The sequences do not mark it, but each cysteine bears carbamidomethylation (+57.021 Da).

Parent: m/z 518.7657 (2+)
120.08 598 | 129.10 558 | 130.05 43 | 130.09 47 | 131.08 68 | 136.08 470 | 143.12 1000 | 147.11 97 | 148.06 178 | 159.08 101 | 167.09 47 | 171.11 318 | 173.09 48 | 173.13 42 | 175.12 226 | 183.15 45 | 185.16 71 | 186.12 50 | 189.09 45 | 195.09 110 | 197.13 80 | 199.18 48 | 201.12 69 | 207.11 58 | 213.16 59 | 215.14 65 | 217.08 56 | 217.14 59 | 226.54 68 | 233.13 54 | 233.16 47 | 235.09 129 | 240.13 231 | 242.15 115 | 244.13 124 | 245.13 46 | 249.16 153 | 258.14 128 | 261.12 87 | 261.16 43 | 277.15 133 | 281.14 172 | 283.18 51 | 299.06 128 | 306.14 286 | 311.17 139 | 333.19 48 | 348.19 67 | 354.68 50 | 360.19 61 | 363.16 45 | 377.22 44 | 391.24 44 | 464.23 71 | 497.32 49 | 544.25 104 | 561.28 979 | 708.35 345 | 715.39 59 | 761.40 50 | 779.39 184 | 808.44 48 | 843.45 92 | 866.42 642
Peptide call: GISAFPMSAR
Confidence in the match: secure, 99%
Modifications: none | Intensity explained: 60% | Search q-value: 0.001 | Protein match: Sodium ion-translocating decarboxylase, beta subunit (Ferpe_1665, H9UDY0) | Residues: 322-331 | Precursor neutral mass: 1035.517 Da | Termini: one end was not made by the enzyme
Fragment ions: y1 175.12, y3 333.19, y4 464.23, y5 561.28, y5^2 281.14, y6 708.35, y6^2 354.68, y7 779.39, y8 866.42, b2 171.11, b3 258.14, y5-NH3 544.25, b3-H2O 240.13, b4-H2O 311.17, a2 143.12, int SA-CO 131.08, int SA 159.08, int IS-CO 173.13, int IS 201.12, int FP 245.13, int SAF 306.14, imm. F 120.08

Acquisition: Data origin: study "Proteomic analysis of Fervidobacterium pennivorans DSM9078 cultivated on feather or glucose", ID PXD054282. The sample was obtained from Fervidobacterium pennivorans DSM 9078. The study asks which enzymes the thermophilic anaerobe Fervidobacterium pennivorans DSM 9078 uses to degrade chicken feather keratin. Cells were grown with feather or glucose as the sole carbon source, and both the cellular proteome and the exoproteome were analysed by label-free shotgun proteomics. Sample details: strain: DSM 9078; genome: CP003260. The proteins underwent trypsin digestion. Data were collected on Orbitrap Exploris 480.